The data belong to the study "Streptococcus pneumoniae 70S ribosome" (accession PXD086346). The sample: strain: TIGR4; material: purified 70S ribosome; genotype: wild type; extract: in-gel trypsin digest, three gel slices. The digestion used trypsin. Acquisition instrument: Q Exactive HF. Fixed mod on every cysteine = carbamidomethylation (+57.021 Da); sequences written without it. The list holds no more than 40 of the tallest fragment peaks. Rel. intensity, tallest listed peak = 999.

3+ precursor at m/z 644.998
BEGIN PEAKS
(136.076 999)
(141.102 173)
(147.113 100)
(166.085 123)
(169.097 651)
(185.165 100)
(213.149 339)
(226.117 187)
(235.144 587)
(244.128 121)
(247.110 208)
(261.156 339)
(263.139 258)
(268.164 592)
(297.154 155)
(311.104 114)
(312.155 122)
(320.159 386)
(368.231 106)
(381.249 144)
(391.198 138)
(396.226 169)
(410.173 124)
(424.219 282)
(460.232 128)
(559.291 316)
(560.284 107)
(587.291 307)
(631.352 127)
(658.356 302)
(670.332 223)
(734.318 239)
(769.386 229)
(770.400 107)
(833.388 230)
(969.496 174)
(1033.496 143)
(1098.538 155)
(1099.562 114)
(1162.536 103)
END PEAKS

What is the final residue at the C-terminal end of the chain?
K, lysine.

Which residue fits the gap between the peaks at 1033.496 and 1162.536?
Taking the difference yields 129.040, in agreement with glutamate (E), residue mass 129.043.

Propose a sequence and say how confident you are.
VYGAPAVIESLVM[Oxidation]YYNK - 0.99

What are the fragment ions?
136.076  immonium Y
169.097  AP internal
268.164  PAV internal
235.144  a2
320.159  b3
261.156  y2
559.291  b6
587.291  y4
658.356  b7
424.219  y3
263.139  b2
734.318  y5
833.388  y6
769.386  y6-CH4SO
247.110  VM[Oxidation] internal
226.117  GAP internal
969.496  b10-H2O
141.102  AP-CO internal
297.154  GAPA internal
381.249  PAVI internal
1033.496  y8
391.198  b4
410.173  VM[Oxidation]Y internal
244.128  y2-NH3
311.104  M[Oxidation]Y internal
1162.536  y9
147.113  y1

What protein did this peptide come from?
Maltooligosaccharide ABC transporter solute-binding lipoprotein (malX, P59213), residues 140 to 156.

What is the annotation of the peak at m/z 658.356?
Ion b7 is the peak at m/z 658.356: the first 7 residues (VYGAPAV), charge 1+.

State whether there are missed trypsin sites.
Zero missed sites.